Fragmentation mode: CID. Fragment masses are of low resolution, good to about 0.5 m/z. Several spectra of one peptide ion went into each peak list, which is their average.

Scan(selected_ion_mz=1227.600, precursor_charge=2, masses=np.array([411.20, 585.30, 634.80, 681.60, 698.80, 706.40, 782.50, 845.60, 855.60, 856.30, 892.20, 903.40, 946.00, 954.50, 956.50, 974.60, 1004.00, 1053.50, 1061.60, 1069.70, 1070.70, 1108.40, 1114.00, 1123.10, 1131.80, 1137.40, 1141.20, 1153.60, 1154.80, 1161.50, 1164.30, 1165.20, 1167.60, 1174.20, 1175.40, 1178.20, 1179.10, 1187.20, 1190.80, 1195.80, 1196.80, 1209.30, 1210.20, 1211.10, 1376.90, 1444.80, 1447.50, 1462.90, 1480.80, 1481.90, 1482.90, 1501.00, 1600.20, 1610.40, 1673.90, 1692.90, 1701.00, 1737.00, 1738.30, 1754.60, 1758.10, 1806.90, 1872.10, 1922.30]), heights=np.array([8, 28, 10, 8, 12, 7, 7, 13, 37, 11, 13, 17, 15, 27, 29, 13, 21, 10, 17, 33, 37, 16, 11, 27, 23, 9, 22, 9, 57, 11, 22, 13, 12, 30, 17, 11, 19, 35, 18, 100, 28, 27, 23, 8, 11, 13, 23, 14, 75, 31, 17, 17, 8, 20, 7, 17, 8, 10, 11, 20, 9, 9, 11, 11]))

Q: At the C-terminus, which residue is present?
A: Lysine, K.

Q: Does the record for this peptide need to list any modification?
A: Yes. Present: oxidation on M8.

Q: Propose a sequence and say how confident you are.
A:
1) SSSSVHLM(+15.99)EPQTTVVHNATDGIK - 0.99

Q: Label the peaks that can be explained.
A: y8 = 855.60 | y9 = 954.50 | y14 = 1480.80 | y18^2 = 1004.00 | b6 = 585.30 | b9 = 974.60 | b16 = 1737.00 | b20^2 = 1069.70 | b9-H2O = 956.50 | b10-H2O or y10 = 1053.50 | y11 or b22^2 = 1154.80 | y14 iso1 = 1481.90

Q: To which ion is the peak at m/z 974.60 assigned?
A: m/z 974.60 corresponds to b9, i.e. the first 9 residues (SSSSVHLME), charge 1+.

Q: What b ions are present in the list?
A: b6, b9, b16 and b20.

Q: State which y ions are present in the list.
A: y8, y9, y14 and y18.

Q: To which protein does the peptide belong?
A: Calcium/calmodulin-dependent protein kinase type II subunit gamma (Camk2g, P11730), residues 355 to 377.